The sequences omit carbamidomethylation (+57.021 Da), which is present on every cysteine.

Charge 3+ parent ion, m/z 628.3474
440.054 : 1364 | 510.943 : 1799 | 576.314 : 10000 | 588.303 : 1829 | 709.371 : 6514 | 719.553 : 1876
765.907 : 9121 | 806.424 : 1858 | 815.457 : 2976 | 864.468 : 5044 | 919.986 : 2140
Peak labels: 588.303 is y10^2+; 709.371 is y12^2+ +NK; 765.907 is y13^2+ +L; 815.457 is y14^2+ +V; 576.314 is y15^3+ +P
Match: GVPVLNKSNMRGDQLVR
Estimated confidence: 0.90
Modified residues: none | Elemental formula: C79H139N27O24S | Precursor mass error: -0.2 ppm | Share of listed intensity explained: 68% | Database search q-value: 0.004

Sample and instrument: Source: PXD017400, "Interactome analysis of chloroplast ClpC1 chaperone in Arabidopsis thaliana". Origin (species): Arabidopsis thaliana. Recorded for this sample: material: rosette leaf, StrepTactin affinity eluate. Proteins were proteolysed with trypsin. Acquisition was done on Q Exactive.